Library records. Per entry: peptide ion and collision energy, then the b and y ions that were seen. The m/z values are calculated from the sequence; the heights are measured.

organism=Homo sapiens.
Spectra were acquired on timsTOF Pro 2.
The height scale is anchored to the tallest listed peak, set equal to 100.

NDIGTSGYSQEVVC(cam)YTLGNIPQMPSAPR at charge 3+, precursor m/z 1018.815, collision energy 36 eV
1. 442.226,50 [y(8)++]
2. 501.230,57 [b(5)]
3. 527.294,46 [y(5)]
4. 645.284,37 [b(7)]
5. 658.334,43 [y(6)]
6. 808.347,68 [b(8)]
7. 883.445,54 [y(8)]
8. 1080.532,18 [y(19)++]
9. 1110.572,100 [y(10)]
10. 1152.480,34 [b(11)]
11. 1167.594,75 [y(11)]
12. 1280.678,18 [y(12)]

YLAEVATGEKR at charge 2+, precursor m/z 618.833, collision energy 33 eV
1. 277.155,33 [b(2)]
2. 303.214,34 [y(2)]
3. 348.192,40 [b(3)]
4. 477.234,16 [b(4)]
5. 489.278,16 [y(4)]
6. 590.326,18 [y(5)]
7. 661.363,100 [y(6)]
8. 760.431,39 [y(7)]
9. 889.474,26 [y(8)]
10. 960.511,98 [y(9)]
11. 1073.595,27 [y(10)]

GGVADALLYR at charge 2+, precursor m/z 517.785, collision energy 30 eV
1. 338.182,47 [y(2)]
2. 400.183,24 [b(5)]
3. 451.266,32 [y(3)]
4. 471.220,20 [b(6)]
5. 564.350,50 [y(4)]
6. 635.388,58 [y(5)]
7. 750.414,100 [y(6)]
8. 821.452,48 [y(7)]
9. 920.520,33 [y(8)]

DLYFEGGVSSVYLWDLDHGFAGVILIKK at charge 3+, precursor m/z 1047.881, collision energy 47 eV
1. 229.118,71 [b(2)]
2. 275.208,64 [y(2)]
3. 392.182,93 [b(3)]
4. 501.376,49 [y(4)]
5. 539.250,22 [b(4)]
6. 614.460,100 [y(5)]
7. 668.293,17 [b(5)]
8. 763.440,38 [y(14)++]
9. 782.336,43 [b(7)]
10. 881.404,80 [b(8)]
11. 913.022,45 [y(16)++]
12. 968.436,14 [b(9)]
13. 994.554,78 [y(17)++]
14. 1044.088,75 [y(18)++]
15. 1087.604,100 [y(19)++]
16. 1131.120,16 [y(20)++]
17. 1180.654,35 [y(21)++]
18. 1209.165,16 [y(22)++]
19. 1237.676,70 [y(23)++]
20. 1297.763,38 [y(12)]
21. 1302.197,49 [y(24)++]
22. 1375.731,68 [y(25)++]
23. 1430.684,65 [b(13)]

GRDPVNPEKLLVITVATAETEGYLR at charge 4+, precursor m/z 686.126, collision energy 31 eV
1. 288.203,29 [y(2)]
2. 369.693,18 [y(6)++]
3. 451.266,24 [y(3)]
4. 508.288,47 [y(4)]
5. 525.278,34 [b(5)]
6. 553.801,11 [b(10)++]
7. 610.343,32 [b(11)++]
8. 637.330,43 [y(5)]
9. 639.321,100 [b(6)]
10. 659.878,69 [b(12)++]
11. 738.378,29 [y(6)]
12. 766.943,11 [b(14)++]
13. 865.416,53 [b(8)]
14. 867.421,54 [y(7)]
15. 938.458,11 [y(8)]
16. 1039.505,13 [y(9)]
17. 1106.595,33 [b(10)]
18. 1110.543,13 [y(10)]

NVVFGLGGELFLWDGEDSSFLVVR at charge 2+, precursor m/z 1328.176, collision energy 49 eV
1. 214.119,40 [b(2)]
2. 274.187,26 [y(2)]
3. 313.187,30 [b(3)]
4. 486.340,100 [y(4)]
5. 630.361,26 [b(6)]
6. 873.446,27 [b(9)]
7. 922.499,25 [y(8)]
8. 986.531,11 [b(10)]
9. 1108.563,51 [y(10)]
10. 1133.599,24 [b(11)]
11. 1223.590,11 [y(11)]
12. 1246.683,12 [b(12)]
13. 1409.670,27 [y(12)]
14. 1432.762,32 [b(13)]

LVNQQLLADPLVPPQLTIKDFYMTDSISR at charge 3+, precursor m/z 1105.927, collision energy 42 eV
1. 327.203,100 [b(3)]
2. 455.261,23 [b(4)]
3. 809.488,98 [b(7)]
4. 972.445,23 [y(8)]
5. 995.552,49 [b(9)]
6. 1006.512,63 [y(17)++]
7. 1161.114,79 [y(20)++]
8. 1304.757,23 [b(12)]

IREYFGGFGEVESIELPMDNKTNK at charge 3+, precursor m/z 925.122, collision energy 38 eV
1. 474.234,100 [y(8)++]
2. 485.743,50 [b(8)++]
3. 490.298,39 [y(4)]
4. 530.776,42 [y(9)++]
5. 562.298,22 [b(4)]
6. 578.775,53 [b(10)++]
7. 595.298,61 [y(10)++]
8. 604.341,44 [y(5)]
9. 628.309,14 [b(11)++]
10. 692.830,47 [b(12)++]
11. 709.367,10 [b(5)]
12. 719.368,25 [y(6)]
13. 736.346,71 [b(13)++]
14. 759.877,26 [y(13)++]
15. 792.888,14 [b(14)++]
16. 850.409,54 [y(7)]
17. 857.410,27 [b(15)++]
18. 873.933,11 [y(15)++]
19. 913.952,44 [b(16)++]
20. 947.461,50 [y(8)]
21. 970.478,10 [b(8)]
22. 1027.500,46 [b(9)]
23. 1060.546,42 [y(9)]
24. 1156.542,22 [b(10)]
25. 1189.588,11 [y(10)]
26. 1252.586,57 [y(22)++]
27. 1255.611,11 [b(11)]
28. 1257.104,51 [b(22)++]
29. 1389.704,10 [y(12)]

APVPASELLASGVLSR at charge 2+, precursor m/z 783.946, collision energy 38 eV
1. 268.166,32 [b(3)]
2. 365.218,75 [b(4)]
3. 375.235,18 [y(3)]
4. 436.255,55 [b(5)]
5. 474.303,74 [y(4)]
6. 531.325,32 [y(5)]
7. 618.357,78 [y(6)]
8. 652.330,34 [b(7)]
9. 689.394,78 [y(7)]
10. 802.478,33 [y(8)]
11. 915.562,51 [y(9)]
12. 1044.605,30 [y(10)]
13. 1131.637,87 [y(11)]
14. 1192.657,13 [b(13)]
15. 1202.674,13 [y(12)]
16. 1299.727,100 [y(13)]
17. 1398.795,29 [y(14)]

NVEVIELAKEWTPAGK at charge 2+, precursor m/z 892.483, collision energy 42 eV
1. 204.134,42 [y(2)]
2. 275.171,14 [y(3)]
3. 343.161,97 [b(3)]
4. 372.224,100 [y(4)]
5. 442.230,82 [b(4)]
6. 473.272,64 [y(5)]
7. 555.314,16 [b(5)]
8. 659.351,30 [y(6)]
9. 684.356,62 [b(6)]
10. 788.394,55 [y(7)]
11. 797.440,56 [b(7)]
12. 868.477,56 [b(8)]
13. 916.489,19 [y(8)]
14. 987.526,32 [y(9)]
15. 1100.610,18 [y(10)]
16. 1125.615,38 [b(10)]
17. 1229.652,29 [y(11)]
18. 1311.694,49 [b(11)]
19. 1342.737,36 [y(12)]
20. 1570.848,56 [y(14)]

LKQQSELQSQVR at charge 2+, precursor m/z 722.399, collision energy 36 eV
1. 242.186,13 [b(2)]
2. 370.245,36 [b(3)]
3. 402.246,100 [y(3)]
4. 489.278,53 [y(4)]
5. 617.337,14 [y(5)]
6. 714.378,76 [b(6)]
7. 730.421,13 [y(6)]
8. 946.495,47 [y(8)]
9. 1074.554,78 [y(9)]
10. 1202.612,64 [y(10)]